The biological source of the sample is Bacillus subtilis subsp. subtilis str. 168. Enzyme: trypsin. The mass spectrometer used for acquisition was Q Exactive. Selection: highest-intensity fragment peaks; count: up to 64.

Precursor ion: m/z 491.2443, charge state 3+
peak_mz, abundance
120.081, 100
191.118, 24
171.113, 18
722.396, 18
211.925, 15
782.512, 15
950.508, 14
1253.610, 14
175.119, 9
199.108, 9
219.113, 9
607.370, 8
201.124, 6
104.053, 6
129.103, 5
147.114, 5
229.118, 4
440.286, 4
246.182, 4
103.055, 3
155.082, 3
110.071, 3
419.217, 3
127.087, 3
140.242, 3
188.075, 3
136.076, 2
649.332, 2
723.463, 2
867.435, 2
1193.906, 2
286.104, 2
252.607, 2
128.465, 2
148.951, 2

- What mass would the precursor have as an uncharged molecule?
  1470.711 Da, calculated as (m/z − 1.00728) × 3.

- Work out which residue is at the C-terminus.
  Arginine, written R.

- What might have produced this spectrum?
  FATSDLN(deam)DLYRR 99%

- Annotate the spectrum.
  120.081,imm F
136.076,imm Y
175.119,y1
191.118,a2
201.124,DL-CO internal
219.113,b2
229.118,DL internal
419.217,y6²⁺
607.370,y4
722.396,y5
950.508,y7
1253.610,y10

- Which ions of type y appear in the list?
  y1, y4, y5, y6, y7 and y10.

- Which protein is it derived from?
  DNA-directed RNA polymerase subunit beta' (rpoC, P37871), residues 249 to 260.

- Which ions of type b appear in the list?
  b2.

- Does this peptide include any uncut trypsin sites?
  Yes, 1; the enzyme did not cut after R11.